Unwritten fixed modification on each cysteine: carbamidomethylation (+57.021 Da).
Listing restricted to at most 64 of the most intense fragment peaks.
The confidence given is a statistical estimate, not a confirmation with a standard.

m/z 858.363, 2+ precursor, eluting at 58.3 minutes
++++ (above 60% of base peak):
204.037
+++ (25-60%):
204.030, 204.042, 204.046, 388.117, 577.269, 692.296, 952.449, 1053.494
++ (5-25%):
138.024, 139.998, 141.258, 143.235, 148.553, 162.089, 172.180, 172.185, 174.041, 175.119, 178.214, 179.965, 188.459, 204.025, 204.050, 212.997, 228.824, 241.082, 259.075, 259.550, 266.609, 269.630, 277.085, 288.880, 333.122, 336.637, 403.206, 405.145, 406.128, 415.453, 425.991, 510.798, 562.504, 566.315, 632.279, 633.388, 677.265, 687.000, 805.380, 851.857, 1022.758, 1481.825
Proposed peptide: (+42.01)-SEM(+15.99)EQTFLDSSGGGGR
Chance of being right: 0.99
Close rivals: none
Mods: acetylation on the N-terminus and oxidation on M3
Molecular formula: C68H106N20O30S
Matched intensity: 35%
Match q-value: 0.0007
Residues the ladder does not order: S1-M3, E4-Q5
Fragment matches: 175.119 y1, 403.206 y5, 577.269 y7, 692.296 y8, 805.380 y9, 952.449 y10, 1053.494 y11, 406.128 b3, 241.082 b2-H2O, 388.117 b3-H2O, 405.145 internal-M(+15.99)EQ

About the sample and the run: The proteins underwent trypsin digestion. Measured on Q Exactive.